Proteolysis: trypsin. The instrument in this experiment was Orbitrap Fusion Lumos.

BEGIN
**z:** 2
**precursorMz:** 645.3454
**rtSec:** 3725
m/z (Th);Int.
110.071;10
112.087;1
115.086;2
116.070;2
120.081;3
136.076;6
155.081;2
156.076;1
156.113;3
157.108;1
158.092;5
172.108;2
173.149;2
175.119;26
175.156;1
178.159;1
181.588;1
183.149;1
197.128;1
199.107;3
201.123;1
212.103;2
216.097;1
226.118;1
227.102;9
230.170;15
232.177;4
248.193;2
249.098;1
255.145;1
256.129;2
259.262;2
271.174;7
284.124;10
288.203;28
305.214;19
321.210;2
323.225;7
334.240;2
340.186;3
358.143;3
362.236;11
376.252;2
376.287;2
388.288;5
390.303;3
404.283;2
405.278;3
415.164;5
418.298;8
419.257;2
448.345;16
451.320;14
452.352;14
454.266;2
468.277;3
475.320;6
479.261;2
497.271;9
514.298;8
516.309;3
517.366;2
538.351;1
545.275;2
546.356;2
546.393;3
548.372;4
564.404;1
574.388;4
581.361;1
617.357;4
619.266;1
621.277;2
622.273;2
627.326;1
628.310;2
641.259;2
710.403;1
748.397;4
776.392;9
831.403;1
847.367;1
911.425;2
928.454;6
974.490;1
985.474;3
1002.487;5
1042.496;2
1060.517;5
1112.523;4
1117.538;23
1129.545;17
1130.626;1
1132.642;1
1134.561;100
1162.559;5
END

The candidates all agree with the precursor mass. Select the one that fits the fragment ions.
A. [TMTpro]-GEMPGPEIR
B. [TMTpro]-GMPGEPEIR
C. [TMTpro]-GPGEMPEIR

(C)
Series b and y, matched ions: 7 for A, 7 for B and 9 for C.

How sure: 99%
Peak annotations: {"288.203": "y2+", "175.119": "y1+", "305.214": "tag ion", "362.236": "b1+", "284.124": "internal PGE", "776.392": "b5+", "497.271": "y4-NH3+", "514.298": "y4+", "271.174": "y2-NH3+", "928.454": "y8+", "1002.487": "b7+", "415.164": "internal PGEM", "158.092": "y1-NH3+", "748.397": "a5+", "340.186": "internal PEI", "358.143": "internal EMP", "516.309": "b3+", "641.259": "internal PGEMPE", "628.310": "y5-NH3+", "334.240": "a1+", "911.425": "y8-NH3+", "974.490": "a7+", "112.087": "immonium R-NH3", "157.108": "y1-H2O+", "831.403": "y7+", "627.326": "y5-H2O+"}